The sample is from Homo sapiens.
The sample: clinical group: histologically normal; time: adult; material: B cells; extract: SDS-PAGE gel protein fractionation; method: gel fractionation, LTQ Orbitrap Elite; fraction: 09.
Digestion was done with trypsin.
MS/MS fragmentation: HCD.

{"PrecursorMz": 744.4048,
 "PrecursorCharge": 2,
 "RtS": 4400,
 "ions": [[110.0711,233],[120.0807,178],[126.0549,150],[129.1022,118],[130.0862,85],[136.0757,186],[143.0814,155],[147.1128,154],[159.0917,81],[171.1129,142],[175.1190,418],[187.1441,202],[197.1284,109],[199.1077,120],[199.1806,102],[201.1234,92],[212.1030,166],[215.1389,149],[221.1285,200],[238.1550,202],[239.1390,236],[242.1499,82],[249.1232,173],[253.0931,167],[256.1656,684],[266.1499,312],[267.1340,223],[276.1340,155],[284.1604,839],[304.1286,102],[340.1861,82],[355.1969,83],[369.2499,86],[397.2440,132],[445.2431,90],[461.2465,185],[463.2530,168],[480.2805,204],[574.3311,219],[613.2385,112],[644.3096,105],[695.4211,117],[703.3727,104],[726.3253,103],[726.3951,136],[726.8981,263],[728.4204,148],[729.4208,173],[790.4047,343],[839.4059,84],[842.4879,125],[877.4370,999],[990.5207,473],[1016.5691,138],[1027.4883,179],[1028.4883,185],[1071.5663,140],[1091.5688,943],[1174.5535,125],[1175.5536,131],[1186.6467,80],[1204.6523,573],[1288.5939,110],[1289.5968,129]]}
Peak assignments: 175.1190 = y(1), 461.2465 = y(4), 574.3311 = y(5), 703.3727 = y(6), 790.4047 = y(7), 877.4370 = y(8), 990.5207 = y(9), 1091.5688 = y(10), 1204.6523 = y(11), 284.1604 = b(2), 397.2440 = b(3), 1186.6467 = y(11)-18, 266.1499 = b(2)-18, 267.1340 = b(2)-17, 480.2805 = b(4)-18, 143.0814 = a(1), 256.1656 = a(2), 369.2499 = a(3), 187.1441 = int LT-28, 197.1284 = int LT-18, 201.1234 = int LS, 215.1389 = int LT
Best match: [+42.0106]-QLLTLSSELSQAR [99%]
Mods: acetylation on the N-terminus
Chemical formula: C63H110N18O23
Calculated monoisotopic mass: 1486.7991 Da
Mass error: -2.7 ppm
Bonds covered: 9 of 12
Protein: Ezrin (EZR, P15311)
Residues: 530-542
Species: Homo sapiens
Observed mass: 1486.795 Da
Residues whose order the peaks leave open: Q1-L2, S10-A12